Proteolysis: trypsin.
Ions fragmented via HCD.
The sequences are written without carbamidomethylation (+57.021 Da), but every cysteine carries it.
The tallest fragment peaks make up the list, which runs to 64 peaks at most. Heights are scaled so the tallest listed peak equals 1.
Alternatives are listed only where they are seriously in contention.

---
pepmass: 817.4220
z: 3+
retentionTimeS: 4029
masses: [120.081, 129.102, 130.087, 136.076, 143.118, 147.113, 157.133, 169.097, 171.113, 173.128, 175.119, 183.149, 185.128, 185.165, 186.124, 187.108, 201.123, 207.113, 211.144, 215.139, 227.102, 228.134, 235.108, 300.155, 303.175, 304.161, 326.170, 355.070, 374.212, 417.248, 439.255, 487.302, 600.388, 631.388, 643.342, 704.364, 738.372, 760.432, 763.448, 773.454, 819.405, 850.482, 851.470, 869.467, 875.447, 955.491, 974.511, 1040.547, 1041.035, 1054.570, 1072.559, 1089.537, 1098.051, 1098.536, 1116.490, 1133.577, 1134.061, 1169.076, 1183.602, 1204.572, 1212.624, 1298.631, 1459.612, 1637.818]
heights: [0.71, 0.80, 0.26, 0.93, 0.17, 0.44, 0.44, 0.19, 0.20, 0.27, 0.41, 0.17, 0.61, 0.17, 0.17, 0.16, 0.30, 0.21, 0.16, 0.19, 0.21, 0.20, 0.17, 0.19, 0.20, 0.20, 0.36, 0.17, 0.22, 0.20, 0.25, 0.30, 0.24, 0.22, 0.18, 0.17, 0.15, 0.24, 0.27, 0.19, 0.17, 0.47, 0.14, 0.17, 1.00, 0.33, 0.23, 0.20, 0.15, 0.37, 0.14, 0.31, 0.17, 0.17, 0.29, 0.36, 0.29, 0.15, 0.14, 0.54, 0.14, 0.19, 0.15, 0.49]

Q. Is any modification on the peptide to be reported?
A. Modifications to report: none.

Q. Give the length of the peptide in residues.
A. The peptide is 24 residues long.

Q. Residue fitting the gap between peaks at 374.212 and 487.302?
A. The separation is 113.090, consistent with leucine or isoleucine (L/I) at residue mass 113.084.

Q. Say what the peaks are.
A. 175.119 y(1) | 303.175 y(3) | 374.212 y(4) | 487.302 y(5) | 600.388 y(6) | 763.448 y(7) | 850.482 y(8) | 1054.570 y(10) | 1183.602 y(11) | 1298.631 y(12) | 1637.818 y(15) | 819.405 y(15)²⁺ | 955.491 y(18)²⁺ | 1040.547 y(20)²⁺ | 1098.051 y(21)²⁺ | 1133.577 y(22)²⁺ | 1169.076 y(23)²⁺ | 185.128 b(2) | 1089.537 y(21)-NH3²⁺ | 157.133 a(2) | 143.118 int GL-CO | 171.113 int GL | 173.128 int LS-CO | 183.149 int PL-CO | 186.124 int GK | 201.123 int LS | 207.113 int FS-CO | 211.144 int PL | 235.108 int FS | 120.081 imm(F) | 136.076 imm(Y)

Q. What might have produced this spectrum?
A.
- IAADGLSGKPLEDEGFSYLLAGAR, 99%